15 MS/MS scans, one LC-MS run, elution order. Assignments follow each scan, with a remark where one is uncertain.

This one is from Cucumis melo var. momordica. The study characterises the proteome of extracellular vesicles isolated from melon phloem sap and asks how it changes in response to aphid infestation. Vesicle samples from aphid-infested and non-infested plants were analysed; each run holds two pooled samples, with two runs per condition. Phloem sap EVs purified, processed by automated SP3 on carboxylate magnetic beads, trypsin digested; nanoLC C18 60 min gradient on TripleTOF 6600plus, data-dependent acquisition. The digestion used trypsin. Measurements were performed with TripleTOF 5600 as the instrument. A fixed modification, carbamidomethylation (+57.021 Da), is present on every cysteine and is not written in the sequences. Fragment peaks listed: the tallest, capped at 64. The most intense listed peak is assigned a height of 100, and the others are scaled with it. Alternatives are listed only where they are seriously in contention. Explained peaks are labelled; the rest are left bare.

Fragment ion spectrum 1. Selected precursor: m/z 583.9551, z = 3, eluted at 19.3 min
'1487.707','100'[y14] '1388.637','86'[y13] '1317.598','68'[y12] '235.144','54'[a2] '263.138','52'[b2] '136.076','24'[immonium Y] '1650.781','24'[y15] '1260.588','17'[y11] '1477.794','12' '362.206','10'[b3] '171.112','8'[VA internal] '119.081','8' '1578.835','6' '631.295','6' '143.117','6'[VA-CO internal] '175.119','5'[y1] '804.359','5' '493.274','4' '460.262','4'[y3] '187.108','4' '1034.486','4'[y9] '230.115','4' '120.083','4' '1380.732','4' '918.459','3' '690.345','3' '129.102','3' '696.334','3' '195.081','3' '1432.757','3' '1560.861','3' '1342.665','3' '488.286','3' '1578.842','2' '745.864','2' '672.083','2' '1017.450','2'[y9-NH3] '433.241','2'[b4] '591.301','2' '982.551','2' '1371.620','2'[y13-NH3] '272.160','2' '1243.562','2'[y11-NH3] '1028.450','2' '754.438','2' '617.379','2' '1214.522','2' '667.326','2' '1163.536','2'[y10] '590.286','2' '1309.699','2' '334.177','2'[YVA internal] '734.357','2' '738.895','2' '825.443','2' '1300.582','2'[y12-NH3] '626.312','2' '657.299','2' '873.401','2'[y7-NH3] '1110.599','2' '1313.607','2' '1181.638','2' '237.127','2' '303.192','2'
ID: VYVAGPEGSSEVDRER (prob. 0.99)
Explained intensity: 79%
Bonds covered: 9 of 15
Stretches of unproven order: G8-D13, R14-E15

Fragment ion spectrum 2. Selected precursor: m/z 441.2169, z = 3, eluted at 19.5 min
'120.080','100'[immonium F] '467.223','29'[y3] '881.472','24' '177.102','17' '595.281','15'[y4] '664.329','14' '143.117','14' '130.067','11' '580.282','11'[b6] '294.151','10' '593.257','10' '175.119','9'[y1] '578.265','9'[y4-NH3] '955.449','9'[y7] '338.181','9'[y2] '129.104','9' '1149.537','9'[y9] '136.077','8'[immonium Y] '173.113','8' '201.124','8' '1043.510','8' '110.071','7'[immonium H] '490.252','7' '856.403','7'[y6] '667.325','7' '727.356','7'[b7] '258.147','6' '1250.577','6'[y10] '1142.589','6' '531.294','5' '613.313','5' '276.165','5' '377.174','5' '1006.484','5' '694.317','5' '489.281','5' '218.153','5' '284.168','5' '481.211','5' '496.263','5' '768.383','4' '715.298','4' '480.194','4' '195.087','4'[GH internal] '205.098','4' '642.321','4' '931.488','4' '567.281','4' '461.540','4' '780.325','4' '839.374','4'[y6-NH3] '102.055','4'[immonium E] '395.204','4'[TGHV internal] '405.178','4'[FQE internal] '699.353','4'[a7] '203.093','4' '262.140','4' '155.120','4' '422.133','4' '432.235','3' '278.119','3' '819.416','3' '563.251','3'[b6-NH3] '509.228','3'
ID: ATGHVNFQEYR (prob. 0.99)
Explained intensity: 48%
Bonds covered: 9 of 10
Stretches of unproven order: G3-H4

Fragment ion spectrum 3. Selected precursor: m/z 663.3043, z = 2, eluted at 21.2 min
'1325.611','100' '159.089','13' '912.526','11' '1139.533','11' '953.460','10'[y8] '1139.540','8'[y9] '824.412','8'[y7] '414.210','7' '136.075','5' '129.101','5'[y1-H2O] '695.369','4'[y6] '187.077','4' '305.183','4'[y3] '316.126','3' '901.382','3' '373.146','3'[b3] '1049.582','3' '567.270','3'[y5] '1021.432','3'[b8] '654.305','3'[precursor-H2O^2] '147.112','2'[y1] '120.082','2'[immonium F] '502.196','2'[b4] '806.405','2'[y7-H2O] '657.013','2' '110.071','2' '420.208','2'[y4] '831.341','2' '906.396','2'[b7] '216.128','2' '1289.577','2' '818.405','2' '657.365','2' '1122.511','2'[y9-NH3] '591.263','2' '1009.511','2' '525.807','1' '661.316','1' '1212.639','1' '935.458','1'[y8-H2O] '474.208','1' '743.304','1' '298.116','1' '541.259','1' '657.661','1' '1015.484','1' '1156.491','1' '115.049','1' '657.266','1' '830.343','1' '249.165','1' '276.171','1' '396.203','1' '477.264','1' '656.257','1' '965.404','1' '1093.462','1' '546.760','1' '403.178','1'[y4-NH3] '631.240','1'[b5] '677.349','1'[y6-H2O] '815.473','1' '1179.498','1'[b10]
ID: GEWEEKFDASK (prob. 0.99)
Explained intensity: 26%
Bonds covered: 8 of 10
Stretches of unproven order: G1-E2, A9-S10

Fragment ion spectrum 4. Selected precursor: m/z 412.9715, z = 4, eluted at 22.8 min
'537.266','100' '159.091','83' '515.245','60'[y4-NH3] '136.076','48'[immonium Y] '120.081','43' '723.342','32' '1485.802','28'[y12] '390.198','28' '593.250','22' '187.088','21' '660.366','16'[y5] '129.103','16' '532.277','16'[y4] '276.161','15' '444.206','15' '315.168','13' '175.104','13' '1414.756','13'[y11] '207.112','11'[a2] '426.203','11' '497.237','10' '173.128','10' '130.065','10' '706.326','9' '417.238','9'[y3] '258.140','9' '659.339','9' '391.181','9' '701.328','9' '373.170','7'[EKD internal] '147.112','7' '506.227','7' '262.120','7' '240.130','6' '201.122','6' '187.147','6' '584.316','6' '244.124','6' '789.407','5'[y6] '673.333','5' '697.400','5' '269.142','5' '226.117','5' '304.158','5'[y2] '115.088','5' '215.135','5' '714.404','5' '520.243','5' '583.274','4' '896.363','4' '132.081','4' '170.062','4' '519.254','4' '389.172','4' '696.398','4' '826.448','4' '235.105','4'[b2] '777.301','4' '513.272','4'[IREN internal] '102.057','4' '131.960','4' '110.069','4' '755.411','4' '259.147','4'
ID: YAIRENIEKDLER (prob. 0.50); alternatively YAIRENIEKDIER (prob. 0.50)
The sequence fits with Ile and with Leu.

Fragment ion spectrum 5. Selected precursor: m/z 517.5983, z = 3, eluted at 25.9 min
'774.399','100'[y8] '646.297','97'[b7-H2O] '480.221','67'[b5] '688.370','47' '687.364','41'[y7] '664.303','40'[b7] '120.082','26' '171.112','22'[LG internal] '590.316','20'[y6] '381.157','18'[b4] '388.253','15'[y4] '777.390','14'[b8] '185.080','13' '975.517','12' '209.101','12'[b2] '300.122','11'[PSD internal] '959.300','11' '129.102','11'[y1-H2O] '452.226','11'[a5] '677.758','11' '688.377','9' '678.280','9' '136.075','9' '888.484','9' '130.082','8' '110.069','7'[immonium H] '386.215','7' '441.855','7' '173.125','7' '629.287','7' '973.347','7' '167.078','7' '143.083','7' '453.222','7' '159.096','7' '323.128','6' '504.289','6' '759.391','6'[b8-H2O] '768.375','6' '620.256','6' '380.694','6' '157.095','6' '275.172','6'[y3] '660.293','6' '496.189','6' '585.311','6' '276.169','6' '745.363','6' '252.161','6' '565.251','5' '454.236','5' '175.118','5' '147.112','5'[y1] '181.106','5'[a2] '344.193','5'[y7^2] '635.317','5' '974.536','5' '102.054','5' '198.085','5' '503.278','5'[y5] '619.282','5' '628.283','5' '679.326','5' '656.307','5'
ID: HAGDVPSISPSDLGAK (prob. 0.99)
Explained intensity: 60%
Bonds covered: 11 of 15
Stretches of unproven order: H1-A2, G3-D4, P6-S7, G14-A15

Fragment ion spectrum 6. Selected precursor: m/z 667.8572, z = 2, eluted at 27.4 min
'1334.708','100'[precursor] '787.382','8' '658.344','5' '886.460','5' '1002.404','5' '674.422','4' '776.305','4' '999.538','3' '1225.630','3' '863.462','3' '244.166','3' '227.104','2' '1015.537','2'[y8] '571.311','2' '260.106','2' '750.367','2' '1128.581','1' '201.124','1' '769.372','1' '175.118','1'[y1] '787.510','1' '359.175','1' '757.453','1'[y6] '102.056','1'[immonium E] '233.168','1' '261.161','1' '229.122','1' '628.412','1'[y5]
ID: YREEELLNLR (prob. 0.90)
Explained intensity: 64%
Bonds covered: 4 of 9
Stretches of unproven order: Y1-R2, L6-L9

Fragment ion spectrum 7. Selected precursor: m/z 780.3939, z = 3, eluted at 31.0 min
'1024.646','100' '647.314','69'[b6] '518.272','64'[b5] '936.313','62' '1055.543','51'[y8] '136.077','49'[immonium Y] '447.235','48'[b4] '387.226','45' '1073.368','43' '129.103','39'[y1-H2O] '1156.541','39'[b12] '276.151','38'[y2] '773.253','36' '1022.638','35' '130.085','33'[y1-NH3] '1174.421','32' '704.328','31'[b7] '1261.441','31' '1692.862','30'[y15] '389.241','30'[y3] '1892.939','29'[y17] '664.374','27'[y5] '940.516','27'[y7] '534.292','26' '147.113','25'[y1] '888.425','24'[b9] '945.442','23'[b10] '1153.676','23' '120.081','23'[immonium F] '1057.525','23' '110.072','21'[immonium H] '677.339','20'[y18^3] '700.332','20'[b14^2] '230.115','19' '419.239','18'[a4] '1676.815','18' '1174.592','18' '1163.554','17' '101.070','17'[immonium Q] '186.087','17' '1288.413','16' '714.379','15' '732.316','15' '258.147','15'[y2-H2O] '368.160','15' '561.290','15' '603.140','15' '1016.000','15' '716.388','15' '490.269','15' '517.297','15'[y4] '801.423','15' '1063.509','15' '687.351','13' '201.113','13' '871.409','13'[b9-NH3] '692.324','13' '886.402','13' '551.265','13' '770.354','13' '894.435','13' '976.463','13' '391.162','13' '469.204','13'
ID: [Gln->pyro-Glu]-QVVHAEGPSGPNKDYIFQLEK (prob. 0.99)
Explained intensity: 50%
Bonds covered: 15 of 20
Stretches of unproven order: Q1-V3, P8-S9, P11-N12, Y15-I16

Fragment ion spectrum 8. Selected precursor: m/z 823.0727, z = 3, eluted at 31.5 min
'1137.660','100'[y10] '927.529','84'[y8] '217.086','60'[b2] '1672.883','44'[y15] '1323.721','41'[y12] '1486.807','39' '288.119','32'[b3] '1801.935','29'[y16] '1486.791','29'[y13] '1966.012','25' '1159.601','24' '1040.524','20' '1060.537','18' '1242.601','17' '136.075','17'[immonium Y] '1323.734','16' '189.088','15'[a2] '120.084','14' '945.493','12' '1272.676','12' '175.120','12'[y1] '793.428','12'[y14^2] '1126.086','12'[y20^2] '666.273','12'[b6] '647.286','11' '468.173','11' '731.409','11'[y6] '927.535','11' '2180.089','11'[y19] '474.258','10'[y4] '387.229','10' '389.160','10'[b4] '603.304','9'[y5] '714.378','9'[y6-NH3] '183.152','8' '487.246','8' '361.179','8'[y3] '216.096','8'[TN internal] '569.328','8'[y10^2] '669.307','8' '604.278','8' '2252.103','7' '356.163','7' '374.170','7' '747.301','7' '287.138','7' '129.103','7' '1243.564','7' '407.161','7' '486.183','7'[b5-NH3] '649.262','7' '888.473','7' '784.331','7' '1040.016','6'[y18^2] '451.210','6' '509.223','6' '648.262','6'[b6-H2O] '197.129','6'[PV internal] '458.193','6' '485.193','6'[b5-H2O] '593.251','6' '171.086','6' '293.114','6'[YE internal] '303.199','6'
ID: SEATNYESVYGEPIPVKELADR (prob. 0.99)
Explained intensity: 62%
Bonds covered: 15 of 21
Stretches of unproven order: S1-E2, N5-Y6, G11-E12, P13-I14, P15-V16, A20-D21

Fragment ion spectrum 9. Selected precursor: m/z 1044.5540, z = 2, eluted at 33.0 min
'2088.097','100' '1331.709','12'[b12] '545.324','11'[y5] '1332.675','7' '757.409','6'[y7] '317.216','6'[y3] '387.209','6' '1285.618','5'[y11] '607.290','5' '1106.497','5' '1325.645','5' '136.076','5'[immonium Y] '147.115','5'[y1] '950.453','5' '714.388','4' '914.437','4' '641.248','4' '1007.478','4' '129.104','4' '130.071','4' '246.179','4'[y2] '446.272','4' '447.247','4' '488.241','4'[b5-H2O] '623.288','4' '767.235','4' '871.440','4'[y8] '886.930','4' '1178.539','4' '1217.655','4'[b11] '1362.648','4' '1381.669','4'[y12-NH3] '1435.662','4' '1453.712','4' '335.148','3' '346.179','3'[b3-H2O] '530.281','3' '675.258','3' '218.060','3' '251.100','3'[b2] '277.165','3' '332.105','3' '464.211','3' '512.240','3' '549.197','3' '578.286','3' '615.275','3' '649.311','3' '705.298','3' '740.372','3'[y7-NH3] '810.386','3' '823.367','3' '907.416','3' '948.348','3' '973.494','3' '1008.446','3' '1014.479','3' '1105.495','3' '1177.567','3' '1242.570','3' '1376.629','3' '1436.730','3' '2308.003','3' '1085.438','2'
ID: YSIAAAIIERENPDVEAVK (prob. 0.90)
Explained intensity: 23%
Bonds covered: 8 of 18
Stretches of unproven order: Y1-S2, I3-I8, E9-E11, P13-D14, V15-E16

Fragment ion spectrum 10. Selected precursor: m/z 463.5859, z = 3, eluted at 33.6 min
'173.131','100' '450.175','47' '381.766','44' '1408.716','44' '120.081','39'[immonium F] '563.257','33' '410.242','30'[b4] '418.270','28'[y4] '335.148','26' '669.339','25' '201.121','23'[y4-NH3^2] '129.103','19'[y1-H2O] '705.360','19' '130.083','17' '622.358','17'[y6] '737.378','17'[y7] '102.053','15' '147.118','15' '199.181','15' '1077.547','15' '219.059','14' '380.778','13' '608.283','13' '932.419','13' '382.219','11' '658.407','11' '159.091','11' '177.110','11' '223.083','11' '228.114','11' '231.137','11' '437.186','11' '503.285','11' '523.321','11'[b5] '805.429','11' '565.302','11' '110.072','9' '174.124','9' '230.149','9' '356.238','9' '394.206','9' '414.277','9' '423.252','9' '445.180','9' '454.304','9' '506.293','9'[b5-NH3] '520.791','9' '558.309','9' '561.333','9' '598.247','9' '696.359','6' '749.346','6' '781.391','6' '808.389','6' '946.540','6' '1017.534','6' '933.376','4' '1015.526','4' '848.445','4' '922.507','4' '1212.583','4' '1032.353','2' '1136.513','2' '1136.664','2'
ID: LPAQIEDGFSALK (prob. 0.90)
Explained intensity: 20%
Bonds covered: 5 of 12
Stretches of unproven order: L1-Q4, G8-F9, S10-K13

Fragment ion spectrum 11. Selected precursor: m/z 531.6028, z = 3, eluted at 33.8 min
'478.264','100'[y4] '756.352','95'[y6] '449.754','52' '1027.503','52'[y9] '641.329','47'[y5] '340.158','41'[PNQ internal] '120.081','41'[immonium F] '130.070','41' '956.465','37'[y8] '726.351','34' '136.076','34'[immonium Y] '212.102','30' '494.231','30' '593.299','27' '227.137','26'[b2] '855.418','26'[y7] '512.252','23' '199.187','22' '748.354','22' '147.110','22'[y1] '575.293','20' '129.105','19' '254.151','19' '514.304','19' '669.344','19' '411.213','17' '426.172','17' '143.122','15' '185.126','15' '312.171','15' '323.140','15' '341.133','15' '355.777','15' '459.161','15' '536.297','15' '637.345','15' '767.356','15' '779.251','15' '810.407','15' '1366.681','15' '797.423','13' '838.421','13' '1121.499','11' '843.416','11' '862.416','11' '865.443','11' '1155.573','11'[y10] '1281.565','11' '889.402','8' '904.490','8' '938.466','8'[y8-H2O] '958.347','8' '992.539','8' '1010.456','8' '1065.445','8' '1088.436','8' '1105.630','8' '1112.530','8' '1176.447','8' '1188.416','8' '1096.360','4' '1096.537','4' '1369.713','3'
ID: [Acetyl]-ALPNQATVDYPSFK (prob. 0.99)
Explained intensity: 41%
Bonds covered: 9 of 13
Stretches of unproven order: A1-L2, P3-N4, P11-F13

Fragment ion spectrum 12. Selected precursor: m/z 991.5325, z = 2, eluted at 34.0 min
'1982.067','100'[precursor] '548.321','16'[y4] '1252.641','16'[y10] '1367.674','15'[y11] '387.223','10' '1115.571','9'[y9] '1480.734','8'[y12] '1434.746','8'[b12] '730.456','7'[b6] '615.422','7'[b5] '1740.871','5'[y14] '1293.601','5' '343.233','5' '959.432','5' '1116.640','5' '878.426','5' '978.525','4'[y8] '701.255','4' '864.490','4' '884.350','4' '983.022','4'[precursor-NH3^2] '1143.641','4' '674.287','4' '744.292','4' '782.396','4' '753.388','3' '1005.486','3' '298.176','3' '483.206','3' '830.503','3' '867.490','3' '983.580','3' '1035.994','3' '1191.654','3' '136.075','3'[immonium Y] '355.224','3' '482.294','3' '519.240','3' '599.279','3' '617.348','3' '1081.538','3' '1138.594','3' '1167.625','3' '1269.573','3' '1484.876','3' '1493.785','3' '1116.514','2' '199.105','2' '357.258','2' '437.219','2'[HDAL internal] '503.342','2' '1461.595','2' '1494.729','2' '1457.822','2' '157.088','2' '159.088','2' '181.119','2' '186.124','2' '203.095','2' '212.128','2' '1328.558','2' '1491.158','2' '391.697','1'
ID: KLFILDHHDALMPYLR (prob. 0.90)
Explained intensity: 57%
Bonds covered: 7 of 15
Stretches of unproven order: K1-L2, F3-I4, D9-M12, P13-R16

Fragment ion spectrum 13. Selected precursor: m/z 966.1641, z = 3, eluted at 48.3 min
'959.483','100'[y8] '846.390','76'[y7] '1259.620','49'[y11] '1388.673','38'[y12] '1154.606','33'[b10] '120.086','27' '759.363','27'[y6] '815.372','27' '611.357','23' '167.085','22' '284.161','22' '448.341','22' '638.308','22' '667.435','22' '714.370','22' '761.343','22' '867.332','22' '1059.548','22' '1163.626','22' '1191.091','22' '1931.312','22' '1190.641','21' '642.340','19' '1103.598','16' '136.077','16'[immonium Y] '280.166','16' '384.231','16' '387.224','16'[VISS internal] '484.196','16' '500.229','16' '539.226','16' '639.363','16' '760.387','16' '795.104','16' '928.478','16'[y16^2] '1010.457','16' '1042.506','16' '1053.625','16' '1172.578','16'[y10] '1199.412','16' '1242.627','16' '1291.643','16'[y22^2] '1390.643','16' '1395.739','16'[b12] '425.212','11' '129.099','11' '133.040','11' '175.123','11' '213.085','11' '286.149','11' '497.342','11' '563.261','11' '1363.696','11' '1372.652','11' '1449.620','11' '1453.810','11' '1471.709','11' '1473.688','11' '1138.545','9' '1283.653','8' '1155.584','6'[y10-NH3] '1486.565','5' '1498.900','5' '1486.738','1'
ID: SLNSNQIHFIQLLESNVISSYFSQK (prob. 0.90)
Explained intensity: 35%
Bonds covered: 10 of 24
Stretches of unproven order: S1-N3, S4-F9, Q11-L12, N16-V17, S20-K25

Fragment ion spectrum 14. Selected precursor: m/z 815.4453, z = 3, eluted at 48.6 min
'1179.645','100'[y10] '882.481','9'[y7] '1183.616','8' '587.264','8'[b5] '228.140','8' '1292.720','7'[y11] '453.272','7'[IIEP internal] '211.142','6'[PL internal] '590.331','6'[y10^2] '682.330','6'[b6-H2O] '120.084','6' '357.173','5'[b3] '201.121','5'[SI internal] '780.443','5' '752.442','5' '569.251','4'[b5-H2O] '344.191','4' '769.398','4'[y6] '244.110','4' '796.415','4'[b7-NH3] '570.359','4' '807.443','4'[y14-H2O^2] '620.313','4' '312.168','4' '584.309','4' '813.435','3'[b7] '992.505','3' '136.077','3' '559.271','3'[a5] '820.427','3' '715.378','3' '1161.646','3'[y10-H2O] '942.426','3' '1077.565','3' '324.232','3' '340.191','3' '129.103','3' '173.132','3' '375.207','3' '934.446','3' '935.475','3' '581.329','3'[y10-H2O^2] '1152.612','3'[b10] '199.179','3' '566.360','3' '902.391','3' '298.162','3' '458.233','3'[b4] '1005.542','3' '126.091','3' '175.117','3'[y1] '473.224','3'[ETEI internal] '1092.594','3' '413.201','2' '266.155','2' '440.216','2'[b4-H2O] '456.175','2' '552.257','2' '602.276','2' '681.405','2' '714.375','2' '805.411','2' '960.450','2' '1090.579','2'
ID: LNETEIIEPLIPSILTNLEHR (prob. 0.90)
Explained intensity: 59%
Bonds covered: 9 of 20
Stretches of unproven order: L1-E3, E8-L10, P12-I14, T16-H20

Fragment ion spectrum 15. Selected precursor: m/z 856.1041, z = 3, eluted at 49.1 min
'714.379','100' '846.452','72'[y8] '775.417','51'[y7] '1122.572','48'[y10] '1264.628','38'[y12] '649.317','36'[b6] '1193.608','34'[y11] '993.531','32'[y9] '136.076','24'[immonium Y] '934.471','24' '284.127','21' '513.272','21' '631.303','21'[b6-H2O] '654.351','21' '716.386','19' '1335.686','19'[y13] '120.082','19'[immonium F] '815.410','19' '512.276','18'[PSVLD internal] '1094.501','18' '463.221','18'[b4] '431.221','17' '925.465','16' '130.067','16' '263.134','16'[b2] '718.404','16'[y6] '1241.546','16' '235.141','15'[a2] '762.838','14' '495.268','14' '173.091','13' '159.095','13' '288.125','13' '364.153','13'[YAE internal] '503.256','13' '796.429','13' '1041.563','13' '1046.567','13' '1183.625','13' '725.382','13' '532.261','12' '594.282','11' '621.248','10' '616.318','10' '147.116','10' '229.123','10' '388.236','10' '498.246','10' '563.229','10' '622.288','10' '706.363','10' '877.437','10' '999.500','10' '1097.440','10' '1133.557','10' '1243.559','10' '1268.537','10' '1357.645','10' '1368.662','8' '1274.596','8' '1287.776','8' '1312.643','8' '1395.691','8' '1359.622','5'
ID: VYAESVPSVLDAAAAEFAGTEDLIK (prob. 0.90)
Explained intensity: 42%
Bonds covered: 11 of 24
Stretches of unproven order: V1-Y2, A3-E4, S5-V6, P7-A12, T20-K25